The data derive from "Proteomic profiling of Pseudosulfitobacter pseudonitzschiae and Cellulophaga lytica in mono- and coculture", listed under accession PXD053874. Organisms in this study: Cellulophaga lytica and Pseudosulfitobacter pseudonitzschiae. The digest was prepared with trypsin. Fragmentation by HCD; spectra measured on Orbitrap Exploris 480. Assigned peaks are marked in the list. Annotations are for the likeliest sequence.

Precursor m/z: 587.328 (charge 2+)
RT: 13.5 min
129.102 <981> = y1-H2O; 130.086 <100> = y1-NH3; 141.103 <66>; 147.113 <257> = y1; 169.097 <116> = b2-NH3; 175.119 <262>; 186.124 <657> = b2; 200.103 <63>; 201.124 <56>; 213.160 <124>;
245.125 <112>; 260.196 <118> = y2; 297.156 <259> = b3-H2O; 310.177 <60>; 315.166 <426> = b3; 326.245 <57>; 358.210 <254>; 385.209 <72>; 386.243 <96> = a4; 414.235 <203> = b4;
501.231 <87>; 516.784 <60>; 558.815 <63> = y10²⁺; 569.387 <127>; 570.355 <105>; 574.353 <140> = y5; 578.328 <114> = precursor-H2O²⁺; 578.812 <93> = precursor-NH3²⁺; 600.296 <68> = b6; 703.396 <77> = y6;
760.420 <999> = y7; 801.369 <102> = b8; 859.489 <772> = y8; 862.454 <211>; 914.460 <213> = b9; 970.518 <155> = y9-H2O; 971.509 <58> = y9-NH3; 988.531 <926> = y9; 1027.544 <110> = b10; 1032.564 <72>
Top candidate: GKEVGESNLIK (confidence 0.99)
PTMs: none
Elemental formula: C50H88N14O18
Monoisotopic mass: 1172.6401 Da
Cleavages seen: 9 of 10
Protein match: OmpA/MotB domain protein (Celly_3258, F0RF59)
Protein positions: 84-94
Taxon: Cellulophaga lytica
Measured neutral mass: 1172.641 Da